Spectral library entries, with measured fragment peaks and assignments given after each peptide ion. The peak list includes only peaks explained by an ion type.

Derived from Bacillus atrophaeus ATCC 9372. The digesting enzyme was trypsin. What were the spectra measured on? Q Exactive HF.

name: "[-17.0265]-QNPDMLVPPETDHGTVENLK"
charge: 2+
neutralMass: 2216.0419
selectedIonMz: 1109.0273
x: [213.09,260.20,323.13,324.15,344.13,374.24,438.16,457.21,540.22,541.21,556.28,569.20,654.29,670.33,677.29,682.28,709.84,718.85,760.42,768.39,781.35,897.47,1242.58,1339.64,1418.70,1419.67,1436.70,1535.77]
ab: [5.51,1.56,1.85,1.63,3.71,2.01,61.13,4.53,2.63,6.56,2.19,68.95,3.91,2.63,1.70,32.47,3.04,36.35,3.79,3.14,4.34,13.02,2.86,7.17,11.33,11.31,100.00,8.12]
ann: ["internal PD","y2","b3","internal PPE","internal PDM","y3","b4","internal PDML","internal PPETD","a5","internal PDMLV","b5","a6","y12++","internal PPETDH","b6","y13-H2O++","y13++","y7","y14++","b7","y8","y11","y12","y13-H2O","y13-NH3","y13","y14"]
Reliability: very high

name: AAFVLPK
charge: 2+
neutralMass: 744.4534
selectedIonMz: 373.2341
x: [70.07,72.08,84.08,86.10,101.11,115.09,120.08,129.10,130.09,143.08,147.11,183.15,191.12,211.14,219.11,219.15,226.15,244.16,247.14,290.15,302.20,318.18,357.25,360.23,456.32,603.39,674.42]
ab: [5.38,3.38,5.72,4.86,2.27,68.26,51.32,9.45,2.42,33.89,13.89,1.64,7.36,3.22,4.14,16.71,13.26,100.00,17.09,5.12,4.57,6.90,26.98,2.24,15.82,10.66,1.75]
ann: ["Imm-P","Imm-V","Imm-K-NH3","Imm-L/I","Imm-K","a2","Imm-F","y1-H2O","y1-NH3","b2","y1","internal LP-CO","internal AF-CO","internal LP","internal AF","internal FV-CO","y2-H2O","y2","internal FV","b3","y5++","internal AFV","y3","internal FVL","y4","y5","y6"]
Reliability: very high